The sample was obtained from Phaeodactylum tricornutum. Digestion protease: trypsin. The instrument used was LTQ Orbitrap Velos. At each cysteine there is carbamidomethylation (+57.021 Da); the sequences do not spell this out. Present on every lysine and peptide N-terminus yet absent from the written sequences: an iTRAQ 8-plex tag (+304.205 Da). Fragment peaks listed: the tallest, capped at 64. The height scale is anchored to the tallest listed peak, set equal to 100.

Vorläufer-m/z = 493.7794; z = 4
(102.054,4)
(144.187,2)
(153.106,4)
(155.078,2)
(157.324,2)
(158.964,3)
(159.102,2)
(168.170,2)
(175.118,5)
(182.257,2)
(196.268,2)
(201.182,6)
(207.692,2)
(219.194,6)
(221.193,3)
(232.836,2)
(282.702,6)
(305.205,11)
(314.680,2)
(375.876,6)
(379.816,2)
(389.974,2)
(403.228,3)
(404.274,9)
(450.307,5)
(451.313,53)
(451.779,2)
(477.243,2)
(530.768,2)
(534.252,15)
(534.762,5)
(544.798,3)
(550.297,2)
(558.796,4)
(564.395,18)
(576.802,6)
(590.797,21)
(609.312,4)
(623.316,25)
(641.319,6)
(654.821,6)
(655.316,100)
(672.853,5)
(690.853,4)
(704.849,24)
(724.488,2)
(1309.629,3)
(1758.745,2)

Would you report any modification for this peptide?
Yes, specifically oxidation on M2.

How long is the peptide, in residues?
12 residues.

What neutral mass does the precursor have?
1971.088 Da, from (m/z − 1.00728) × 4.

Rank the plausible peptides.
SM(+15.99)REEGGLEVIK
Match probability: 0.99

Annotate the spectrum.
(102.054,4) [imm E]
(144.187,2) [?]
(153.106,4) [?]
(155.078,2) [?]
(157.324,2) [?]
(158.964,3) [?]
(159.102,2) [?]
(168.170,2) [?]
(175.118,5) [?]
(182.257,2) [?]
(196.268,2) [?]
(201.182,6) [?]
(207.692,2) [?]
(219.194,6) [?]
(221.193,3) [?]
(232.836,2) [?]
(282.702,6) [y2++]
(305.205,11) [?]
(314.680,2) [?]
(375.876,6) [?]
(379.816,2) [?]
(389.974,2) [?]
(403.228,3) [?]
(404.274,9) [?]
(450.307,5) [?]
(451.313,53) [y1+]
(451.779,2) [?]
(477.243,2) [?]
(530.768,2) [?]
(534.252,15) [b7++]
(534.762,5) [?]
(544.798,3) [?]
(550.297,2) [?]
(558.796,4) [?]
(564.395,18) [y2+]
(576.802,6) [?]
(590.797,21) [b8++]
(609.312,4) [?]
(623.316,25) [?]
(641.319,6) [?]
(654.821,6) [?]
(655.316,100) [b9++]
(672.853,5) [?]
(690.853,4) [?]
(704.849,24) [b10++]
(724.488,2) [?]
(1309.629,3) [b9+]
(1758.745,2) [?]

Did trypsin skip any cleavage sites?
1; cleavage was missed after R3.